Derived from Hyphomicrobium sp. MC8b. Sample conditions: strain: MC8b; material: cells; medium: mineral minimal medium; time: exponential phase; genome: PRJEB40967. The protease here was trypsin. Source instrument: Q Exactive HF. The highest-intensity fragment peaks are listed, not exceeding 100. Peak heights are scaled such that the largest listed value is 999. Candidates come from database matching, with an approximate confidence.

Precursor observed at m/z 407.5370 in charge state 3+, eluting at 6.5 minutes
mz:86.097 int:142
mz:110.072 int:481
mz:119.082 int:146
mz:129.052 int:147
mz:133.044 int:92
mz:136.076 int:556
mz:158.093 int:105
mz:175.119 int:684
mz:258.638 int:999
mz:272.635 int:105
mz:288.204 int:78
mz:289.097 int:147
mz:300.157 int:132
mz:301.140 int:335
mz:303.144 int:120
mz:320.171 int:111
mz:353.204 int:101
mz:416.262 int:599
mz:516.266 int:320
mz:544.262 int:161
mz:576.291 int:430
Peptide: YRSHTC[+57.0215]GALR (secure)
Mods: carbamidomethylation on C6
Chemical formula: C50H81N19O15S
Monoisotopic mass: 1219.5880 Da
Cleavages seen: 6 of 9
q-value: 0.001
Order not fixed by the main ion series: Y1-R2, S3-H4, G7-A8
Assignments: immonium L/I = 86.097 | immonium H = 110.072 | immonium C(cam) = 133.044 | immonium Y = 136.076 | y1-NH3 = 158.093 | y1 = 175.119 | b4^2 = 272.635 | y2 = 288.204 | C[+57.0215]GA internal = 289.097 | b2-NH3 = 303.144 | b2 = 320.171 | y4 = 416.262 | a4 = 516.266 | b4 = 544.262 | y5 = 576.291